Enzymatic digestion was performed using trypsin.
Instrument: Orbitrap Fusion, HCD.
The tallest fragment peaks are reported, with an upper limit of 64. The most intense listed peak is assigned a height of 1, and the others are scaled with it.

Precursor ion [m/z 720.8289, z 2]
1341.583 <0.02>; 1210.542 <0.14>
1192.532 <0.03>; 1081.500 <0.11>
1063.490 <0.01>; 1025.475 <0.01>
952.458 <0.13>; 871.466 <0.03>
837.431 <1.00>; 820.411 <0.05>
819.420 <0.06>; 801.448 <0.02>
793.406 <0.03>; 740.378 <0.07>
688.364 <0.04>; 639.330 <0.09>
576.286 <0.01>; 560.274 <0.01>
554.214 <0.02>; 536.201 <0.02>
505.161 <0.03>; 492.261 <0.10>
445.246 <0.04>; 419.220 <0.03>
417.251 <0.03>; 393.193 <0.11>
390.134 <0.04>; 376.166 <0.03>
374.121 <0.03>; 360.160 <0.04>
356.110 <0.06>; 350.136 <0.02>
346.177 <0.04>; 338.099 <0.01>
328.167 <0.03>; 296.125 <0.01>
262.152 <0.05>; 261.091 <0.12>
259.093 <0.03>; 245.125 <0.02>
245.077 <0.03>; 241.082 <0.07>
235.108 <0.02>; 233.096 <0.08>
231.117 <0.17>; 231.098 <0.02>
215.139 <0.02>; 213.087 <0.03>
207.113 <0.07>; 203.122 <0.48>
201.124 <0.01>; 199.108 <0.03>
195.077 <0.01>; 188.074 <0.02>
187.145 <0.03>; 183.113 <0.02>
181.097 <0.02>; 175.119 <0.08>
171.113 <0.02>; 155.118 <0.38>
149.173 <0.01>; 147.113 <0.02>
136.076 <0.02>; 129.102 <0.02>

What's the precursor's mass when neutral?
Multiplying (m/z − 1.00728) by 2 gives a neutral mass of 1439.643 Da.

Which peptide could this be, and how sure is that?
#1 VMEEDPTFVMSR	secure

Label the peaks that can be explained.
175.12 (y1), 262.15 (y2), 393.19 (y3), 492.26 (y4), 639.33 (y5), 740.38 (y6), 837.43 (y7), 419.22 (y7++), 952.46 (y8), 1081.50 (y9), 1210.54 (y10), 1341.58 (y11), 231.12 (b2), 360.16 (b3), 245.13 (y2-NH3), 376.17 (y3-NH3), 819.42 (y7-H2O), 820.41 (y7-NH3), 1063.49 (y9-H2O), 1192.53 (y10-H2O), 203.12 (a2), 171.11 (internal PT-CO), 181.10 (internal PT-H2O), 199.11 (internal PT), 213.09 (internal DP), 231.10 (internal EE-CO), 233.10 (internal ME-CO), 241.08 (internal EE-H2O), 245.08 (internal ED), 259.09 (internal EE), 261.09 (internal ME), 328.17 (internal PTF-H2O), 346.18 (internal PTF), 356.11 (internal EED-H2O), 374.12 (internal EED), 390.13 (internal MEE), 445.25 (internal PTFV), 505.16 (internal MEED), 576.29 (internal PTFVM)